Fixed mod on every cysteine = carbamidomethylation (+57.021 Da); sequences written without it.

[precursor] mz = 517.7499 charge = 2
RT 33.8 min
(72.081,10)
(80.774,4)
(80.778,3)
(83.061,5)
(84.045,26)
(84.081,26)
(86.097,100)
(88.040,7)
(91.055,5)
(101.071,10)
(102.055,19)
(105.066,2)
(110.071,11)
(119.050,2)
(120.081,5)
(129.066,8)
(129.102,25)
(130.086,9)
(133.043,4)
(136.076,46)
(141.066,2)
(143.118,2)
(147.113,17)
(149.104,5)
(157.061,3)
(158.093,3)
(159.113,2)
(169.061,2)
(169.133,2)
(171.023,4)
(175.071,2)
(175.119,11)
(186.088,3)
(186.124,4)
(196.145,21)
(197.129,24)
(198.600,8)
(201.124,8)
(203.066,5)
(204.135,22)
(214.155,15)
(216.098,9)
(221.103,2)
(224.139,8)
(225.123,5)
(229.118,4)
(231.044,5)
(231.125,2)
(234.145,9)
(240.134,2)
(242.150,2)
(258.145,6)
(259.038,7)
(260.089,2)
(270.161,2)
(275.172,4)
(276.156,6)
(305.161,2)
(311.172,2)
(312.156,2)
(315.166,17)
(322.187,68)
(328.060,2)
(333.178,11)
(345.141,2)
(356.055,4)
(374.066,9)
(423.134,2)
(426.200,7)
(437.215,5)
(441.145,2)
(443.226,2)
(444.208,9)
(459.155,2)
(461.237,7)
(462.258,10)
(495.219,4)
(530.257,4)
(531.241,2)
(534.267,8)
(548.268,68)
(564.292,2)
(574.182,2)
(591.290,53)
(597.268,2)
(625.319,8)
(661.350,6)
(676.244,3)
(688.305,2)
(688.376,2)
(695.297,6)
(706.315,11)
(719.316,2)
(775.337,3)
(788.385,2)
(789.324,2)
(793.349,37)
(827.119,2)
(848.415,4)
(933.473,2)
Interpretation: QLSDGPDFR - 99%
Chemical formula: C44H67N13O16; Monoisotopic mass: 1033.4829 Da; Precursor mass error: +2.3 ppm; Explained intensity: 42%; Bond coverage: 7 of 8; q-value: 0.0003; Order not fixed by the main ion series: Q1-L2
Ions assigned: 175.119 is y1; 322.187 is y2; 437.215 is y3; 534.267 is y4; 591.290 is y5; 706.315 is y6; 793.349 is y7; 242.150 is b2; 444.208 is b4; 158.093 is y1-NH3; 305.161 is y2-NH3; 688.305 is y6-H2O; 775.337 is y7-H2O; 224.139 is b2-H2O; 225.123 is b2-NH3; 311.172 is b3-H2O; 312.156 is b3-NH3; 426.200 is b4-H2O; 695.297 is b7-H2O; 101.071 is a1; 214.155 is a2; 260.089 is internal-SDG; 84.045 is Q-NH3 immonium; 86.097 is L/I immonium; 88.040 is D immonium; 120.081 is F immonium

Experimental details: The sample was obtained from Schistosoma mansoni. Conditions of this sample: material: esophageal fragment; time: adult, 45 days after mouse infection. The protease here was trypsin.